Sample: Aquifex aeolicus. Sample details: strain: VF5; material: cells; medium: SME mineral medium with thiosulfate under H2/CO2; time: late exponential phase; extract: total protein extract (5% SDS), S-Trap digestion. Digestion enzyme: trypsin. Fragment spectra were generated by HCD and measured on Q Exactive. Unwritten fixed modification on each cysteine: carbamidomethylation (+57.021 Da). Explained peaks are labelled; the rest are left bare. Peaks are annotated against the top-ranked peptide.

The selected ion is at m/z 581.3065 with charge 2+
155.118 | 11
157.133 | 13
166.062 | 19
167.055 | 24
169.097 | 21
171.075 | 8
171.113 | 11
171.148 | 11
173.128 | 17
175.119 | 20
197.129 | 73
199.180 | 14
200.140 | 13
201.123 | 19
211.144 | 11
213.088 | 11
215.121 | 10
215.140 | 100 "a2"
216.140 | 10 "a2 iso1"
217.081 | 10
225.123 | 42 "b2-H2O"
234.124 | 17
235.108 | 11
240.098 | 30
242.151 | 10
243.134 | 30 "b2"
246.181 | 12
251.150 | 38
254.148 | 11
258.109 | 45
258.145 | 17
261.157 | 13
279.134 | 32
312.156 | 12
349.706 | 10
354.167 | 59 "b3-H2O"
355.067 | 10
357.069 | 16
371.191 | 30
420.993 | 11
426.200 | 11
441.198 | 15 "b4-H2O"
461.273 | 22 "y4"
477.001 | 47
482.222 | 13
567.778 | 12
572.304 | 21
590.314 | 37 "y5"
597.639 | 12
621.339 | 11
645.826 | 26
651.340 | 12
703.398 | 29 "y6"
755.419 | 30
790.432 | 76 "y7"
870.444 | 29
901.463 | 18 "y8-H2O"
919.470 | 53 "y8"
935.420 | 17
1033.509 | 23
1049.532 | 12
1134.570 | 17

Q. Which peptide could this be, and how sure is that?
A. ELESLENSIK, probability 0.90

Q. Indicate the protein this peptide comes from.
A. Outer membrane efflux protein (aq_1059, O67158), residues 321 to 330.

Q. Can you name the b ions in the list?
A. b2.

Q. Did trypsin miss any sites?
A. The peptide contains none.